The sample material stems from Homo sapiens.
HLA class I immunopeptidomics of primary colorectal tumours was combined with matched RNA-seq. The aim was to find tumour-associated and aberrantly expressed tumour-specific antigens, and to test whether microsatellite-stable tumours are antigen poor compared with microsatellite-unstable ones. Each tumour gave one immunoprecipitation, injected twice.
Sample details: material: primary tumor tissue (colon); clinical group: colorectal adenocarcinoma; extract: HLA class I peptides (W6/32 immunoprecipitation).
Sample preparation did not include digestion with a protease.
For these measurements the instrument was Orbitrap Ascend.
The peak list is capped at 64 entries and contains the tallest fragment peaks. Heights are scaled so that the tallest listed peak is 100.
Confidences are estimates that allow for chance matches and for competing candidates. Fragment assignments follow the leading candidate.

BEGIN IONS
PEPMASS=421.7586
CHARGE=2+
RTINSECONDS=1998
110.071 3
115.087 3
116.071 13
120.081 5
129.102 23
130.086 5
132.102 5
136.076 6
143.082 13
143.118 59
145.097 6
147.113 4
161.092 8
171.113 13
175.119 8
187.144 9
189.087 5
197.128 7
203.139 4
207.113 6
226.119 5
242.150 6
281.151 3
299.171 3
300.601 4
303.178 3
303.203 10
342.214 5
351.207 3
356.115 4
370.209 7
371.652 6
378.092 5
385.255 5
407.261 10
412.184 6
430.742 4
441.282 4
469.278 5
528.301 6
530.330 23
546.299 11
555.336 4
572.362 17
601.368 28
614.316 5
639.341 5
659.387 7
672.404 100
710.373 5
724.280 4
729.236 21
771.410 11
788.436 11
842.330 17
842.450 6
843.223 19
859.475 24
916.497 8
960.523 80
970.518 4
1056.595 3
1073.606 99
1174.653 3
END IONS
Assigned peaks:
y1 147.113
y3 303.203
y6 530.330
y7 601.368
y8 672.404
b2 171.113
b3 242.150
b5 370.209
y1-18 129.102
y1-17 130.086
a2 143.118
a5 342.214
int VAAG 299.171
Ranked matches: {"AVAAGGLVGK": "near certain, 99%"}
Modified residues: none | Error: +0.6 ppm | Intensity explained: 35% | Cleavages seen: 6 of 9 | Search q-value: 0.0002 | Protein match: mRNA-decapping enzyme 1B (DCP1B, Q8IZD4) | Protein positions: 3-12 | Measured neutral mass: 841.503 Da
Likely co-fragmented peptide: STLTASEIRQR, charge 3, m/z 421.23; its peaks: y1 175.119, b2 189.087, y2 303.178, y4 572.362, y6 788.436, y7 859.475, y8 960.523, y9 1073.606, y10 1174.653